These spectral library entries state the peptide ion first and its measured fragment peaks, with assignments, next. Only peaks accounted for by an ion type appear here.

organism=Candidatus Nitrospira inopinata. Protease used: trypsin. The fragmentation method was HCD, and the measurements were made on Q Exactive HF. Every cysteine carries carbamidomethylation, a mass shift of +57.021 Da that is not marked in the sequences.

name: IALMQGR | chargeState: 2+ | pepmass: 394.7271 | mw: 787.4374
mass/charge | intensity | assignment
:-: | :-: | :-:
84.045 | 3 | imm(Q-NH3)
86.097 | 100 | imm(L/I)
101.072 | 2 | imm(Q)
104.053 | 2 | imm(M)
112.087 | 2 | imm(R-NH3)
157.134 | 24 | a2
158.093 | 2 | y1-NH3
175.119 | 11 | y1
185.129 | 21 | b2
232.141 | 3 | y2
246.127 | 3 | y4++
260.107 | 2 | internal MQ
298.213 | 2 | b3
343.173 | 3 | y3-NH3
360.199 | 9 | y3
491.240 | 17 | y4
604.325 | 23 | y5
675.362 | 19 | y6
P(correct): 0.99

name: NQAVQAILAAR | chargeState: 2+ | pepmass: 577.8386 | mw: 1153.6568
mass/charge | intensity | assignment
:-: | :-: | :-:
86.097 | 45 | imm(L/I)
87.056 | 24 | a1
175.119 | 42 | y1
226.083 | 48 | b2-NH3
243.109 | 100 | b2
297.120 | 23 | b3-NH3
314.146 | 68 | b3
317.194 | 14 | y3
430.278 | 20 | y4
543.362 | 18 | y5
614.400 | 38 | y6
725.433 | 10 | y7-NH3
742.458 | 77 | y7
841.527 | 57 | y8
912.564 | 74 | y9
P(correct): 0.99

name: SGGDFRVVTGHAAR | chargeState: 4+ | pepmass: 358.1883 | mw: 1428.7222
mass/charge | intensity | assignment
:-: | :-: | :-:
110.072 | 100 | imm(H)
117.066 | 13 | a2
120.081 | 11 | imm(F)
145.061 | 14 | b2
175.119 | 37 | y1
195.088 | 10 | internal GH
227.630 | 32 | y4++
246.157 | 16 | y2
256.141 | 9 | y5++
317.194 | 46 | y3
371.882 | 27 | y10+++
429.232 | 9 | y12+++
448.239 | 10 | y13+++
454.253 | 11 | y4
511.275 | 20 | y5
557.319 | 12 | y10++
612.323 | 22 | y6
P(correct): 0.99

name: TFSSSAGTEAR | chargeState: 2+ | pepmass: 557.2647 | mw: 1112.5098
mass/charge | intensity | assignment
:-: | :-: | :-:
84.045 | 3 | imm(E-H2O)
120.081 | 13 | imm(F)
175.119 | 13 | y1
221.129 | 100 | a2
246.157 | 10 | y2
249.124 | 22 | b2
318.145 | 3 | b3-H2O
336.156 | 3 | b3
533.269 | 15 | y5
604.306 | 13 | y6
691.339 | 14 | y7
778.371 | 18 | y8
847.391 | 4 | y9-H2O
865.403 | 62 | y9
P(correct): 0.99

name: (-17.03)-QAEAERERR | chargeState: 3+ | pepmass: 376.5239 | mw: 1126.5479
mass/charge | intensity | assignment
:-: | :-: | :-:
84.045 | 40 | a1
102.056 | 54 | imm(E)
112.088 | 27 | imm(R-NH3)
155.082 | 100 | a2
166.114 | 32 | y2++
173.092 | 7 | internal AE-CO
175.119 | 56 | y1
183.077 | 41 | b2
201.088 | 12 | internal AE
272.820 | 64 | y6+++
300.173 | 25 | y4-NH3++
308.686 | 16 | y4++
312.119 | 19 | b3
339.514 | 16 | y8+++
364.694 | 24 | y5-NH3++
370.521 | 34 | parent-H2O+++
400.212 | 74 | y6-NH3++
408.726 | 26 | y6++
464.241 | 13 | y7-H2O++
464.734 | 51 | y7-NH3++
473.246 | 17 | y7++
477.226 | 9 | b8++
486.232 | 51 | internal EAER
500.253 | 12 | y8-NH3++
P(correct): 0.95

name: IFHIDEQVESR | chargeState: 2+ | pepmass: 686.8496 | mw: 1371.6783
mass/charge | intensity | assignment
:-: | :-: | :-:
110.072 | 76 | imm(H)
120.081 | 13 | imm(F)
175.119 | 13 | y1
223.156 | 33 | internal HI-CO
233.165 | 17 | a2
251.151 | 21 | internal HI
257.140 | 5 | internal FH-CO
262.152 | 28 | y2
285.135 | 22 | internal FH
366.178 | 5 | internal HID
380.209 | 10 | b3-H2O
391.194 | 4 | y3
398.220 | 69 | b3
490.263 | 6 | y4
511.304 | 3 | b4
556.771 | 98 | y9++
618.322 | 12 | y5
630.305 | 18 | y10++
747.365 | 30 | y6
862.392 | 100 | y7
975.476 | 89 | y8
1112.536 | 26 | y9
P(correct): 0.99